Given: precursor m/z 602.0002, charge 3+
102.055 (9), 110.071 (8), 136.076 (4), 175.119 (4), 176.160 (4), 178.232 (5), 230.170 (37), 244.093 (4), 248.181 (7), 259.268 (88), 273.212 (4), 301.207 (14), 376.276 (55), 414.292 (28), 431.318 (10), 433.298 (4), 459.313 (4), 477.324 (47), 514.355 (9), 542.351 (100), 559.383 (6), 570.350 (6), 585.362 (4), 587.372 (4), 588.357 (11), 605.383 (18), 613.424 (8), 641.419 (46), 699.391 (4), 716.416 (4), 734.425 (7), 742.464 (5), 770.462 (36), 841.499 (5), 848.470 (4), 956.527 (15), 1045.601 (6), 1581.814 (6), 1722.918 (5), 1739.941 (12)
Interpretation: [+229.1629]-ALQVEADNEQTK[+229.1629] (almost certain, 99%)
Modified residues: a TMT 6/10/11-plex tag on the N-terminus and a TMT 6/10/11-plex tag on K12 | Chemical formula: C71[13C]8H132N18[15N]2O27 | Precursor error: +0.4 ppm | Bonds covered: 11 of 11 | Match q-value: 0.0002 | Organism: Bacillus subtilis | Order taken from the database: none
Interpreted peaks:
- 102.055: imm E
- 230.170: tag ion
- 244.093: int NE
- 273.212: a1
- 301.207: b1
- 376.276: y1
- 414.292: b2
- 459.313: y2-18
- 477.324: y2
- 514.355: a3
- 542.351: b3
- 587.372: y3-18
- 588.357: y3-17
- 605.383: y3
- 613.424: a4
- 641.419: b4
- 716.416: y4-18
- 734.425: y4
- 742.464: a5
- 770.462: b5
- 841.499: b6
- 848.470: y5
- 956.527: b7

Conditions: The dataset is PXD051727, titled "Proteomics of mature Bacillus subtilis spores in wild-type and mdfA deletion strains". Organism of origin: Bacillus subtilis PY79. Experimental condition: strain: PY79; material: mature spores; extract: high pH reversed-phase peptide fraction; fraction: 2. Proteins were digested with trypsin. Measurements were performed with Orbitrap Fusion as the instrument.